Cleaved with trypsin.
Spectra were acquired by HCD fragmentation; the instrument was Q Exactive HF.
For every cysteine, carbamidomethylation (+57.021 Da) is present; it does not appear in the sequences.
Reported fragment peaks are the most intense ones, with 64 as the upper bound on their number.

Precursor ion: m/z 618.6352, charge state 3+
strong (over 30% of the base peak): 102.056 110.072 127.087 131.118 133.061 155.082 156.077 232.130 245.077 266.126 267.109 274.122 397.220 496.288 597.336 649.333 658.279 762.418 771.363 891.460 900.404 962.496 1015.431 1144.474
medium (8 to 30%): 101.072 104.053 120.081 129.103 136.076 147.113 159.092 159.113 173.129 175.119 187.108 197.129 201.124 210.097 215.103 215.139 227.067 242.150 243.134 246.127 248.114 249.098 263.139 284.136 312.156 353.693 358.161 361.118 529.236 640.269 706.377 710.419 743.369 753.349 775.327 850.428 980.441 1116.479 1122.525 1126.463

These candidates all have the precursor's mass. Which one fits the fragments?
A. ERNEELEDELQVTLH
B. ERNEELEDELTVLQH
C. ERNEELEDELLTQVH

The answer is ERNEELEDELTVLQH, option B.

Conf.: 99%
Identified fragments: 101.072 Imm-Q, 102.056 a1, 110.072 Imm-H, 156.077 y1, 173.129 internal TV-28, 197.129 internal LT-18, 201.124 internal TV, 215.139 internal LT, 227.067 internal ED-18, 242.150 internal LQ, 243.134 internal EL, 245.077 internal ED, 266.126 y2-18, 267.109 y2-17, 284.136 y2, 358.161 internal LED, 397.220 y3, 496.288 y4, 529.236 b4, 597.336 y5, 640.269 b5-18, 658.279 b5, 710.419 y6, 743.369 a6, 753.349 b6-18, 771.363 b6, 900.404 b7, 1015.431 b8, 1116.479 a9, 1126.463 b9-18, 1144.474 b9